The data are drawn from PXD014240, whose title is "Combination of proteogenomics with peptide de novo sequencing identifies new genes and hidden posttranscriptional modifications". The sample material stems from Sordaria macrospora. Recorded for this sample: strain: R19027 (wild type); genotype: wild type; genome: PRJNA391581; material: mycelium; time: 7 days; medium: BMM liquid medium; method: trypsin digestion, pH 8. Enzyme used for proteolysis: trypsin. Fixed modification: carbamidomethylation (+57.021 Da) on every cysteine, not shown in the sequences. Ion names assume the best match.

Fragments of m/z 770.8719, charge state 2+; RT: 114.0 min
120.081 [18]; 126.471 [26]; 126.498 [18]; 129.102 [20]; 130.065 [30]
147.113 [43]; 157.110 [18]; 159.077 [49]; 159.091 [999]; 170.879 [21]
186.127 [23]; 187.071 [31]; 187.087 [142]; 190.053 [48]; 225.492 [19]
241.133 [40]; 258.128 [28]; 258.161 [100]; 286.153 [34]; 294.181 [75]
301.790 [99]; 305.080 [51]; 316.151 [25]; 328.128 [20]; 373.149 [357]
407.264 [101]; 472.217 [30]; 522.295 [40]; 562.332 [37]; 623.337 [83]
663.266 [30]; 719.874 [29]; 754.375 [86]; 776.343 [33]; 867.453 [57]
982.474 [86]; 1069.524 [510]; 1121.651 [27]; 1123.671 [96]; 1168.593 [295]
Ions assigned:
147.113: y1 +K
294.181: y2 +F
407.264: y3 +L
522.295: y4 +D
623.337: y5 +T
754.375: y6 +M
867.453: y7 +L
1069.524: y9 +SD
1168.593: y10 +V
187.071: b2 +DA
373.149: b3 +W
472.217: b4 +V
129.102: y1-H2O
159.077: a2
258.161: int(WV-CO)
286.153: int(WV)
316.151: int(SDL)
120.081: imm F
159.091: imm W
Potential peptides:
- DAWVSDLMTDLFK, probability 0.99
PTMs: none; Molecular formula: C70H105N15O22S; Calculated mass: 1539.7279 Da; Precursor error: +0.9 ppm; Share of listed intensity explained: 76%; Bond coverage: 10 of 12; Taxon: Sordaria macrospora; Measured neutral mass: 1539.729 Da; Order not shown by the fragments: D1-A2, S5-D6